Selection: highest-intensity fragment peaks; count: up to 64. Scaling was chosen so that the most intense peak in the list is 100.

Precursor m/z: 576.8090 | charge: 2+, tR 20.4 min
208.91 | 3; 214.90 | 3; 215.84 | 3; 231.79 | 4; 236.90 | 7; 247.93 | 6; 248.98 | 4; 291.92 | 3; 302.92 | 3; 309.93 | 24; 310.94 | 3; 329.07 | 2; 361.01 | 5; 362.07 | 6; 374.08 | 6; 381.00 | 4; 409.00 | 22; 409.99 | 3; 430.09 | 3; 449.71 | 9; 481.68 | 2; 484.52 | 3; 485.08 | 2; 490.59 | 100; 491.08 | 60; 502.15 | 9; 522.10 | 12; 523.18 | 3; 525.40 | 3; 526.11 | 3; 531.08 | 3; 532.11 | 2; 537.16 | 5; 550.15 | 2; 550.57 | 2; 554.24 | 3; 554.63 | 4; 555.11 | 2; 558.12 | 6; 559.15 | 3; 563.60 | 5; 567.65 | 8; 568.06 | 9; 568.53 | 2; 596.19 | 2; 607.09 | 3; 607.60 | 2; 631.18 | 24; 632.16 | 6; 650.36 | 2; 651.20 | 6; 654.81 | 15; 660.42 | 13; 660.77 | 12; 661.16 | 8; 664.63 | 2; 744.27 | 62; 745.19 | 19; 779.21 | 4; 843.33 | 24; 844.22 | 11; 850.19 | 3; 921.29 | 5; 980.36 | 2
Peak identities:
mz,ion
374.08,y4
502.15,y5 +Q
631.18,y6 +E
744.27,y7 +I
843.33,y8 +V
980.36,y9 +H
490.59,y9++
526.11,y10++ +A
309.93,b3 +TAH
409.00,b4 +V
522.10,b5 +I
651.20,b6 +E
779.21,b7 +Q
921.29,b9 +AA
485.08,y5-NH3
291.92,b3-H2O
409.99,b4 13C
523.18,b5 13C
632.16,y6 13C
745.19,y7 13C
844.22,y8 13C
Proposed sequence: TAHVIEQAAGR (near certain, 99%)
Molecular formula: C48H81N17O16
Precursor mass error: -1.1 ppm
Intensity explained: 58%
Bond coverage: 8 of 10
Measured neutral mass: 1151.603 Da
Residues whose order the peaks leave open: G10-R11

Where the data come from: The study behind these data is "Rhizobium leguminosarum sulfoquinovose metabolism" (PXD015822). The sample analysed here came from Rhizobium cf. leguminosarum. Recorded for this sample: material: whole cell lysate; treatment: sulfoquinovose. The peptides result from digestion with trypsin. Acquisition details: instrument LTQ Orbitrap Elite, fragmentation CID. The fragment scans are low resolution (about ±0.5 m/z).